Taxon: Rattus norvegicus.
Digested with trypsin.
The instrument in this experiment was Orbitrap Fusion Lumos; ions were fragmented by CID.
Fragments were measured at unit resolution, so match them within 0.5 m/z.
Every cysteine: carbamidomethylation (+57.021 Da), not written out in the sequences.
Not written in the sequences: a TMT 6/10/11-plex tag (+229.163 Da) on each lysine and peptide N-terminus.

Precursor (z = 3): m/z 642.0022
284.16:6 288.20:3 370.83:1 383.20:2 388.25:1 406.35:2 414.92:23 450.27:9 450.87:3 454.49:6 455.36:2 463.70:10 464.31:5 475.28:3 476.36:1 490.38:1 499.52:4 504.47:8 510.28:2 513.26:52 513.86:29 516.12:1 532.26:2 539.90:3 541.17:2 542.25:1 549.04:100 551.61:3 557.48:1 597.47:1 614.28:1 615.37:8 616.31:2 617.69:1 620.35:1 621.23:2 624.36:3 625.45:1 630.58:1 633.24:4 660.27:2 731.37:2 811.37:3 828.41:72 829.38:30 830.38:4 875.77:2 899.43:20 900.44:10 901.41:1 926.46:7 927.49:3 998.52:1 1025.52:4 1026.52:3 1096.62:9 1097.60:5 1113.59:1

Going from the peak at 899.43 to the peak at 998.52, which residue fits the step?
Between the peaks lies a gap of 99.09, matching valine (V), for which the residue mass is 99.07.

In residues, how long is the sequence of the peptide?
17 amino acid residues.

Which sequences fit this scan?
SASPAPADVAPAQEDLR (prob. 0.99)

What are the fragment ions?
y2	288.20
y7++	414.92
y8++	450.27
b8++	463.70
b3	475.28
b3 isotope	476.36
b9-H2O++	504.47
b9++	513.26
b10-H2O++	539.90
b10++	549.04
a5	615.37
y7	828.41
y7 isotope	829.38
y8	899.43
y8 isotope	900.44
b8	926.46
b8 isotope	927.49
y9	998.52
b9	1025.52
b9 isotope	1026.52
b10	1096.62
b10 isotope	1097.60
y10	1113.59

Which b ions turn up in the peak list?
b3, b8, b9 and b10.

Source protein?
Ras GTPase-activating protein-binding protein 1 (G3bp1, D3ZYS7), residues 229 to 245; number of other genes with the same peptide: 1.